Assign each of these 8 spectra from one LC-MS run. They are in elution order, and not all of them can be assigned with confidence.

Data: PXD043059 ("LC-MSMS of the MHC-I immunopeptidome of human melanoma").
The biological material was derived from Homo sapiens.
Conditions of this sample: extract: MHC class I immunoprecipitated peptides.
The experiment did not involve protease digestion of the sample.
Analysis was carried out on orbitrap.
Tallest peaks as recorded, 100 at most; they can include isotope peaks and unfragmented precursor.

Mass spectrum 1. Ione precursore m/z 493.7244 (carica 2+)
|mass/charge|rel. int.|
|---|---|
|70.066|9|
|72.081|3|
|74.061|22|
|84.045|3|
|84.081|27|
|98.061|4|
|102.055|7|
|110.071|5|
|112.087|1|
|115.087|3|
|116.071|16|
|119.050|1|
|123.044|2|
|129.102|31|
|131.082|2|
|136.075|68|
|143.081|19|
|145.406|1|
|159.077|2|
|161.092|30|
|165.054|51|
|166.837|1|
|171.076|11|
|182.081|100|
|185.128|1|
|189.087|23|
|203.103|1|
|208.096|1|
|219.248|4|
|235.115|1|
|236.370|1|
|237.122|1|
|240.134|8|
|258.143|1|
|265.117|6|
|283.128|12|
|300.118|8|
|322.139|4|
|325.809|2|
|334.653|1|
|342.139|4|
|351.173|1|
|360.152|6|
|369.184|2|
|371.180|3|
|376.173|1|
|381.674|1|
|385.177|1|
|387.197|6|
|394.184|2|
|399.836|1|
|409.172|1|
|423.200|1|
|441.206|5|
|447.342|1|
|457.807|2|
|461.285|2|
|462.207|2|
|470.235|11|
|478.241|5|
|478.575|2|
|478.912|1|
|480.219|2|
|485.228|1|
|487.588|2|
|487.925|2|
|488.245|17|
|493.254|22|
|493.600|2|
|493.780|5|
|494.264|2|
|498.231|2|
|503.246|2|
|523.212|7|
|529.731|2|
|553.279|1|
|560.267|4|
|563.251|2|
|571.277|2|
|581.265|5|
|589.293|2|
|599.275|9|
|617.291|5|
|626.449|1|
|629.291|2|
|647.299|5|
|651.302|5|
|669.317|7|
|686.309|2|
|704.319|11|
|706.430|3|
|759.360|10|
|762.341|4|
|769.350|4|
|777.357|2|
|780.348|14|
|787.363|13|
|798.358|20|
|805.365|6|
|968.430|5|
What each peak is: no assignments
Peptide matches: unassigned

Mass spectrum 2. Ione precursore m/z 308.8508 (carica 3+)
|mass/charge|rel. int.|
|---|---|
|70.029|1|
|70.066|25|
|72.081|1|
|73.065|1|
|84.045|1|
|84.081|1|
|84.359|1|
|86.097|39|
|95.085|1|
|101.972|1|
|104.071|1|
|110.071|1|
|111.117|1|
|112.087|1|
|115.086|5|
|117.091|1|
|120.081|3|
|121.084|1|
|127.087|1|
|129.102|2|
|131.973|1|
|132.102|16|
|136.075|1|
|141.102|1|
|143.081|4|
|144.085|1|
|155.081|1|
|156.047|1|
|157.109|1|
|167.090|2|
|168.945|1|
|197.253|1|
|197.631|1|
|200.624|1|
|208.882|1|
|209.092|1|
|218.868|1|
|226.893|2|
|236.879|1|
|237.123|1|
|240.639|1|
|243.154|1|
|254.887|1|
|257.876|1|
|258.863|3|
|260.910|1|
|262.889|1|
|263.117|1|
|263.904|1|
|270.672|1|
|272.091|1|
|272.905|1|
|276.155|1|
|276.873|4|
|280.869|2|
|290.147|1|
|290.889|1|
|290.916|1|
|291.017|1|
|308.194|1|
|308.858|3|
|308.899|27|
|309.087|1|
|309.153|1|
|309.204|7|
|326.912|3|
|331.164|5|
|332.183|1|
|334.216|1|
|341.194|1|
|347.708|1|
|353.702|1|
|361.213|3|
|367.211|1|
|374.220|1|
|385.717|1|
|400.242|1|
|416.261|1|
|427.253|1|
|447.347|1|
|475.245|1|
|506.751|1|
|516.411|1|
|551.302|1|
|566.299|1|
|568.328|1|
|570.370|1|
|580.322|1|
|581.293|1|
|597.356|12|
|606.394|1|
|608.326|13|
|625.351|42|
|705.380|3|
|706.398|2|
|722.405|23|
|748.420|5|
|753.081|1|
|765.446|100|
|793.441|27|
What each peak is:
- y(1) +L, 132.102
- b(3) +RSR, 400.242
- b(3)^2+, 200.624
- b(5) +PA, 568.328
- b(6) +G, 625.351
- b(7) +P, 722.405
- b(8) +A, 793.441
- b(4)-NH3^2+, 240.639
- b(5)-NH3, 551.302
- b(5)-NH3^2+, 276.155
- b(6)-NH3, 608.326
- b(7)-NH3, 705.380
- a(6), 597.356
- a(8), 765.446
- int(GP-CO), 127.087
- int(GP), 155.081
- int(SRP), 341.194
- P immonium, 70.066
- L/I immonium, 86.097
- R-NH3 immonium, 112.087
Peptide matches: {"RSRPAGPAL": "good"}
Calculated monoisotopic mass: 923.5301 Da
Explained intensity: 71%
Protein: Tissue alpha-L-fucosidase (FUCA1, P04066)
Location: 7-15
Stretches of unproven order: R1-R3, P4-A5

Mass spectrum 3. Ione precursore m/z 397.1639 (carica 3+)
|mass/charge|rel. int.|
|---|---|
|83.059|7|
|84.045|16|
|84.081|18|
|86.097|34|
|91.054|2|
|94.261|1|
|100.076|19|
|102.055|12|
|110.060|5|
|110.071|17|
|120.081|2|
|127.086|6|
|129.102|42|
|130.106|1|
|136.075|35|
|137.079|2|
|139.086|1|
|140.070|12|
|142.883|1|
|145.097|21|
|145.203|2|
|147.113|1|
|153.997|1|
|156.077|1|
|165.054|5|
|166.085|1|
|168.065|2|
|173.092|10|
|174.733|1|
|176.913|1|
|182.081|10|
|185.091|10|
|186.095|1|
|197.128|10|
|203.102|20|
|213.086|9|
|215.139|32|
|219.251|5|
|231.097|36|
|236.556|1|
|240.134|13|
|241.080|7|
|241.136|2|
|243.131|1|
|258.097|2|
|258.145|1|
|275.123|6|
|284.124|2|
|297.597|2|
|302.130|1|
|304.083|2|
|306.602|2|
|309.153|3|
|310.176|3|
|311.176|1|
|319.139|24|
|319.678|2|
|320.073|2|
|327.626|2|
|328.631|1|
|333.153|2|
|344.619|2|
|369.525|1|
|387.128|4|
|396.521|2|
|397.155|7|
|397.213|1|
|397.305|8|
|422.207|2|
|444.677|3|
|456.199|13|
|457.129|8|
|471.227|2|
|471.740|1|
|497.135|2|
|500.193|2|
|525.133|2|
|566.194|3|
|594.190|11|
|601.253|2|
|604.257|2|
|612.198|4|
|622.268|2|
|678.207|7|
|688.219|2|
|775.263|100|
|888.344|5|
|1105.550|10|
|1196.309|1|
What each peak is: no assignments
Peptide matches: no confident match

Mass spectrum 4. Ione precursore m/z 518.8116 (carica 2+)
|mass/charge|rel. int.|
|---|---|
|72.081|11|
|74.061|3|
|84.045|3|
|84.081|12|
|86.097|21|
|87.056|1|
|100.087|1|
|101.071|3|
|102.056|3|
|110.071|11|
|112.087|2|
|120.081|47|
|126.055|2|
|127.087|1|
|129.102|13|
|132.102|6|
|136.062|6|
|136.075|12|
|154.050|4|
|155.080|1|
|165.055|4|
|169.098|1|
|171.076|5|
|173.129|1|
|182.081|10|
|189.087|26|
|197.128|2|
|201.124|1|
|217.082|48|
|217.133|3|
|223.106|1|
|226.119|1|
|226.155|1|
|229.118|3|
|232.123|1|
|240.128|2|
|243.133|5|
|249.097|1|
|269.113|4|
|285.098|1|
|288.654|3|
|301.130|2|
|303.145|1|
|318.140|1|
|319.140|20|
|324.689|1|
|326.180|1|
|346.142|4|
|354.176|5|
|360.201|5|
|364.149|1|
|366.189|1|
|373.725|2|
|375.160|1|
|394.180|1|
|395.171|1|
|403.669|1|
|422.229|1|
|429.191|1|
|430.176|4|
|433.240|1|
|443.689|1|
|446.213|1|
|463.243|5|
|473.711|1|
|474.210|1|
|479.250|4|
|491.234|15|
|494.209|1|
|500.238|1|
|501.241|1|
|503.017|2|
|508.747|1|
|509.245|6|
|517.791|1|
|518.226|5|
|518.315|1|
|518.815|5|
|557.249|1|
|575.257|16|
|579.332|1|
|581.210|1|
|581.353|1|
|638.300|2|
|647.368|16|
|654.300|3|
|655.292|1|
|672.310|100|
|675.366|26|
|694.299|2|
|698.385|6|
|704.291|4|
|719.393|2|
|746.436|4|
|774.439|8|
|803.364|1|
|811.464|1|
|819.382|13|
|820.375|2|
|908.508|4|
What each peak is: no assignments
Peptide matches: no peptide assigned

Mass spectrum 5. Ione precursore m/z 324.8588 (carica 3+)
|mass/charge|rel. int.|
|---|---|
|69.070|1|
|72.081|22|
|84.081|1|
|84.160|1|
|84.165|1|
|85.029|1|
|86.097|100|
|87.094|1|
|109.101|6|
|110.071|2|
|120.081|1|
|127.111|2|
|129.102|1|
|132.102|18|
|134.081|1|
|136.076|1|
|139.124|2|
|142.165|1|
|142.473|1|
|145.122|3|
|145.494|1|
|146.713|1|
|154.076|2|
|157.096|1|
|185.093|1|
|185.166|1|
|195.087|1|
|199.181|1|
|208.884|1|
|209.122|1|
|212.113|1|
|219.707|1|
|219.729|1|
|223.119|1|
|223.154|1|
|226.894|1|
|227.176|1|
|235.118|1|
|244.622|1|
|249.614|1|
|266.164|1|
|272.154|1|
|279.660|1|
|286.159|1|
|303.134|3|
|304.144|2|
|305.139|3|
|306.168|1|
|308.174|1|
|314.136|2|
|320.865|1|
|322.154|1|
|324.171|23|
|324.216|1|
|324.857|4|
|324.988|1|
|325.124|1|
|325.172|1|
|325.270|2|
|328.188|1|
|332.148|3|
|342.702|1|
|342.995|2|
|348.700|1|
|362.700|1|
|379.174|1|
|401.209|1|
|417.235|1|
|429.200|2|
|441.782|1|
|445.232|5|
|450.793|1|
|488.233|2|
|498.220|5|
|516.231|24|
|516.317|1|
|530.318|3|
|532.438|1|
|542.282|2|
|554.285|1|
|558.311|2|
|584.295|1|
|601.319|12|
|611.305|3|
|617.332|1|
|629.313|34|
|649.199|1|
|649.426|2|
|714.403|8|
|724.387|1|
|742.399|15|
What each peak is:
- y(1) +L, 132.102
- b(2) +SP, 185.093
- b(3) +H, 322.154
- b(4) +G, 379.174
- b(5) +H, 516.231
- b(6) +I, 629.313
- b(7) +L, 742.399
- b(3)-H2O, 304.144
- b(5)-H2O, 498.220
- b(5)-H2O^2+, 249.614
- b(6)-H2O, 611.305
- b(7)-H2O, 724.387
- b(7)-H2O^2+, 362.700
- a(2), 157.096
- a(5), 488.233
- a(6), 601.319
- a(7), 714.403
- p^3+, 324.857
- int(HG), 195.087
- int(IL-CO), 199.181
- int(IL), 227.176
- int(PH), 235.118
- int(GHI), 308.174
- int(HGH), 332.148
- int(PHGH), 429.200
- int(HGHI), 445.232
- int(PHGHI), 542.282
- V immonium, 72.081
- L/I immonium, 86.097
- H immonium, 110.071
Peptide matches: {"SPHGHILVL": "good"}
Calculated monoisotopic mass: 971.5553 Da
Explained intensity: 77%
Protein: Eukaryotic translation initiation factor 2A (EIF2A, Q9BY44)
Location: 323-331
Stretches of unproven order: S1-P2

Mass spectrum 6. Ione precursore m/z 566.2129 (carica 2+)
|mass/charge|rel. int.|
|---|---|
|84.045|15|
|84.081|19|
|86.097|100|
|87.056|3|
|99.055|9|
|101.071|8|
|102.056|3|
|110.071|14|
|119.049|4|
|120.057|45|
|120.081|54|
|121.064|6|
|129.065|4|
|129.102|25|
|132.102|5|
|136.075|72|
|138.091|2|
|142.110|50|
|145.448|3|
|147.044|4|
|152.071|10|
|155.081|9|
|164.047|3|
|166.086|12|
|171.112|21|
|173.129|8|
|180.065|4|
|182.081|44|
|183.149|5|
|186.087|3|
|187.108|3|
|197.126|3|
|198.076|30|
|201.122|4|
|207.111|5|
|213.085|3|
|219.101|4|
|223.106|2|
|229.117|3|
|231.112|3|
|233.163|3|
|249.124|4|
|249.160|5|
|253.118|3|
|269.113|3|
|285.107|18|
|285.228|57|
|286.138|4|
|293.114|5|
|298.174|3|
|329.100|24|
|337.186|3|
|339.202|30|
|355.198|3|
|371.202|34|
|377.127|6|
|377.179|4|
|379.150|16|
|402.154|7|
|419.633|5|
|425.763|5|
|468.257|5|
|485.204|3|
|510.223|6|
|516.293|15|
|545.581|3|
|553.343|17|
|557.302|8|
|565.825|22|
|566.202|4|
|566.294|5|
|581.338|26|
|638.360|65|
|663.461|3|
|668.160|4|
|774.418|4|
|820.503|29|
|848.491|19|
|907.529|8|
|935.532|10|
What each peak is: no assignments
Peptide matches: not identified

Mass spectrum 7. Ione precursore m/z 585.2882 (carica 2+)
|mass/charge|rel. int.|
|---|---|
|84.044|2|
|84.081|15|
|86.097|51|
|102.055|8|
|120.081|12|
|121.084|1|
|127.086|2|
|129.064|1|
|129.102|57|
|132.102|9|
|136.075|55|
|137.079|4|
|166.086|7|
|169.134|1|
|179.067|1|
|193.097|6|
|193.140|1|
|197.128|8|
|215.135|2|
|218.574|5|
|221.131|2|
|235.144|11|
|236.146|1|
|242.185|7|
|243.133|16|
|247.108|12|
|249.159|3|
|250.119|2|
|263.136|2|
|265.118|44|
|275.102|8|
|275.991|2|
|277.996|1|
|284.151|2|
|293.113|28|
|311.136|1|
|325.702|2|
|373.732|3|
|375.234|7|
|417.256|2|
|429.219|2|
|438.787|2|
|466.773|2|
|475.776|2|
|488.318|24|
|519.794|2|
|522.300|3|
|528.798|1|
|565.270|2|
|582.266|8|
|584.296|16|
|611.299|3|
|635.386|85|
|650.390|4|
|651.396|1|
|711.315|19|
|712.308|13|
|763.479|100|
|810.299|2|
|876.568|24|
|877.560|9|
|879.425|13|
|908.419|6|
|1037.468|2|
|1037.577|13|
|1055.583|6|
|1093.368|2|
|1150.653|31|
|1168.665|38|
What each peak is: no assignments
Peptide matches: no reliable match
Part of the spectrum fits: EYIKFLRSI/2 at m/z 584.84, with y(1) 132.102, b(2) 293.113, y(3) 375.234, y(4) 488.318, y(5) 635.386, y(6) 763.479, y(7) 876.568, b(8) 1037.577

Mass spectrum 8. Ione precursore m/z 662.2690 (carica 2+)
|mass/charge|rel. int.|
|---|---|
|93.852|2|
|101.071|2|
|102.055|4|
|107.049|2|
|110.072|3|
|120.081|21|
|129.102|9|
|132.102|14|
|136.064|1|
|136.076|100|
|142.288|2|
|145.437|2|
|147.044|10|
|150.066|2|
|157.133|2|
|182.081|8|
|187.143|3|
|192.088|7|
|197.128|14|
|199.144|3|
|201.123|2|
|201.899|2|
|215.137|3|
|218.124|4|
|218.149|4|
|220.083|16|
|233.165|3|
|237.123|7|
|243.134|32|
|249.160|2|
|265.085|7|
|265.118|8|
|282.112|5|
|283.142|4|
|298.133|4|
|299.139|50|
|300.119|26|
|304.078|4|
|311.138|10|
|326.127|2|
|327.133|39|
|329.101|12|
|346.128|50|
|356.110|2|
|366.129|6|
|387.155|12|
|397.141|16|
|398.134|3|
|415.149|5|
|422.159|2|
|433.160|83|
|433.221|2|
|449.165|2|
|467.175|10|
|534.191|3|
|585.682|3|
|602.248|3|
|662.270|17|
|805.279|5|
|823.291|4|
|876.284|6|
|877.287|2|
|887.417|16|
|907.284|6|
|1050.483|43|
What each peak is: no assignments
Peptide matches: no confident match